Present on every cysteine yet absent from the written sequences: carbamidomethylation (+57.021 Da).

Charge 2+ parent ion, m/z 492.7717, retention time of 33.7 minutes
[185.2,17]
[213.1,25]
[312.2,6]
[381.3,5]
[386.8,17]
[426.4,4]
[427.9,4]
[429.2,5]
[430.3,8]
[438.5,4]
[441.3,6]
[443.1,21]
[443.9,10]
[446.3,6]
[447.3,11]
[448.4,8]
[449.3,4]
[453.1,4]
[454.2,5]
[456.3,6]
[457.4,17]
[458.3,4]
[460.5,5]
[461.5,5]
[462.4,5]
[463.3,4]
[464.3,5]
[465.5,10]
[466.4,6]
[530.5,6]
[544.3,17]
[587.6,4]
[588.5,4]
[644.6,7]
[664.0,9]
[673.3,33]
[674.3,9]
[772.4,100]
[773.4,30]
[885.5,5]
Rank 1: VLVENPADK
How sure: secure
Mods: none
Elemental formula: C43H73N11O15
Share of listed intensity explained: 64%
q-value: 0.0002
Protein: 60S ribosomal protein L14 (TCDM_13818, V5D9P7)
Position in protein: 36-44
Annotation: 185.2 -> a2 | 213.1 -> b2 | 312.2 -> b3 | 386.8 -> y7(2+) | 430.3 -> y4 | 441.3 -> b4 | 443.1 -> y8(2+) | 544.3 -> y5 | 673.3 -> y6 | 674.3 -> y6 isotope | 772.4 -> y7 | 773.4 -> y7 isotope | 885.5 -> y8

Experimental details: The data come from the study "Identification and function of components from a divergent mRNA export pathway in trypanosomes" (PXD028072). The origin of the sample is Trypanosoma cruzi Dm28c. Sample conditions: strain: Dm28c; genotype: wild type. Proteins were digested with trypsin. MS instrument: LTQ Orbitrap XL ETD. The fragment scans are low resolution (about ±0.5 m/z).